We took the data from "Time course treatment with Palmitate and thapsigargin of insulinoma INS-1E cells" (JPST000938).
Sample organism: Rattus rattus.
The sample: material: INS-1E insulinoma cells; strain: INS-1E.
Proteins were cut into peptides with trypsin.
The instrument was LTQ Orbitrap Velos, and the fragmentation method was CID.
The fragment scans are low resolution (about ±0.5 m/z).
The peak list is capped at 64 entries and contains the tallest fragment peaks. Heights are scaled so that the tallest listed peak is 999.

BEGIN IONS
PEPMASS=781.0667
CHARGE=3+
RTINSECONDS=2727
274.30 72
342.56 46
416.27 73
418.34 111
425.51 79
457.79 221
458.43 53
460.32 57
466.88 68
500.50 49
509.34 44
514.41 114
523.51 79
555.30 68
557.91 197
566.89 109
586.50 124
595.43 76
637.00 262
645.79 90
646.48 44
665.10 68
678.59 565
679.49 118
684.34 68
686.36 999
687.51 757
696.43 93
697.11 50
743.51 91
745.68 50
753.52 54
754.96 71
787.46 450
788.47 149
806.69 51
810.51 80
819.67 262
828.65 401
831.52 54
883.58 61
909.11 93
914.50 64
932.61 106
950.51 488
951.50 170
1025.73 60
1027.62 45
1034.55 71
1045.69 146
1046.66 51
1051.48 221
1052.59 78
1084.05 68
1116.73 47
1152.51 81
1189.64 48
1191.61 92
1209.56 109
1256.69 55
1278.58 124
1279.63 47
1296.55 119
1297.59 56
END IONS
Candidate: (+304.21)-LHEFTISGTTYTPEGEVR
Estimated confidence: very high
Not ruled out: -
Mods: an iTRAQ 8-plex tag on the N-terminus | Molecular formula: C97[13C]7H161N26[15N]O34 | Monoisotopic mass: 2340.1904 Da | Bond coverage: 14 of 17 | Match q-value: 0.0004 | From protein: Sarcoplasmic/endoplasmic reticulum calcium ATPase 3 (Atp2a3, P18596) | Neutral mass: 2340.178 Da | Residues the ladder does not order: T5-I6, P13-E14, G15-E16
Assigned peaks: 274.30 [y2] | 460.32 [y4] | 686.36 [y6] | 787.46 [y7] | 950.51 [y8] | 1051.48 [y9] | 1152.51 [y10] | 1209.56 [y11] | 1296.55 [y12] | 418.34 [b1] | 555.30 [b2] | 684.34 [b3] | 831.52 [b4] | 416.27 [b4(2+)] | 1045.69 [b6] | 523.51 [b6(2+)] | 566.89 [b7(2+)] | 1189.64 [b8] | 595.43 [b8(2+)] | 645.79 [b9(2+)] | 828.65 [b12(2+)] | 1084.05 [b17(2+)] | 1191.61 [y11-H2O] | 914.50 [b5-H2O] | 1027.62 [b6-H2O] | 637.00 [b9-H2O(2+)] | 819.67 [b12-H2O(2+)] | 696.43 [b10(2+) or y13-H2O(2+)] | 932.61 [b5 or b14-H2O(2+)] | 788.47 [y7+i] | 951.50 [y8+i] | 1046.66 [b6+i] | 1052.59 [y9+i] | 1297.59 [y12+i]